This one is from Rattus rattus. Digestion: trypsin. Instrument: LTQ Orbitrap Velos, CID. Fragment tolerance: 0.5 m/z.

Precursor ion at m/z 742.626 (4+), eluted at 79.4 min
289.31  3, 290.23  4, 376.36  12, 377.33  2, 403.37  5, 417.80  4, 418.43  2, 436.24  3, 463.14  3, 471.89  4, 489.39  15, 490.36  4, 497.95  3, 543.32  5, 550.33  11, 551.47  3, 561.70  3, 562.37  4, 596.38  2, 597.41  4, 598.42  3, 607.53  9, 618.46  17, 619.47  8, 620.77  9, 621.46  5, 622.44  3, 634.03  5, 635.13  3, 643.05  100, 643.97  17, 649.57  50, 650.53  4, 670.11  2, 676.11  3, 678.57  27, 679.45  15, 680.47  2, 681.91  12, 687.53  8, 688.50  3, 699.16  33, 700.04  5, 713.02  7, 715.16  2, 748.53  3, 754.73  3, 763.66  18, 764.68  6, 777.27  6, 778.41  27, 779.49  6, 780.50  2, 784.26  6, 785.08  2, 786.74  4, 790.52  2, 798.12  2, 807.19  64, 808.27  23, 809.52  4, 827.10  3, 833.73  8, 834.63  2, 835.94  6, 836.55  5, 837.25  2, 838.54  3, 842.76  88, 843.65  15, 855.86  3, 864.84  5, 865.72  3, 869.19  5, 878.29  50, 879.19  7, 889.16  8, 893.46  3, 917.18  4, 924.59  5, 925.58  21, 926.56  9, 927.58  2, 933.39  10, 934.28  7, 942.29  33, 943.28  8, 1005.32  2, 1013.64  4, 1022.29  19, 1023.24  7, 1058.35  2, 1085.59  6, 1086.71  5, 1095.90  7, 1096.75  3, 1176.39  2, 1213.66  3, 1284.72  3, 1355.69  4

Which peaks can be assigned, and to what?
- y2, 290.23
- y3, 403.37
- y4, 550.33
- y5, 679.45
- y7^2, 620.77
- y8^2, 649.57
- y9^2, 699.16
- y10^2, 763.66
- y11^2, 807.19
- y12^2, 842.76
- y13^2, 878.29
- y14^2, 942.29
- y15^2, 1022.29
- y15^3, 681.91
- b1, 376.36
- b2, 489.39
- b3, 618.46
- b4, 778.41
- b5, 925.58
- b6, 1085.59
- b7, 1213.66
- b7^2, 607.53
- b8, 1284.72
- b8^2, 643.05
- b9, 1355.69
- b9^2, 678.57
- y14-H2O^2 or y14-NH3^2, 933.39
- b1 isotope, 377.33
- b2 isotope, 490.36
- y4 isotope, 551.47
- b3 isotope, 619.47
- y5 isotope, 680.47
- b4 isotope, 779.49
- b5 isotope, 926.56
- b6 isotope, 1086.71

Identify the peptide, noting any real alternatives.
(+304.21)-ALEC(+57.02)FC(+57.02)QAASEVGK(+304.21)EEFLDR
Confidence: very strong

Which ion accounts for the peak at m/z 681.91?
m/z 681.91, ion y15^3, the last 15 residues (CQAASEVGKEEFLDR), charge 3+.

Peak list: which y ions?
y2, y3, y4, y5, y7, y8, y9, y10, y11, y12, y13, y14 and y15.

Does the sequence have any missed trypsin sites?
Yes, 1: after K14.

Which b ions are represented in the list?
b1, b2, b3, b4, b5, b6, b7, b8 and b9.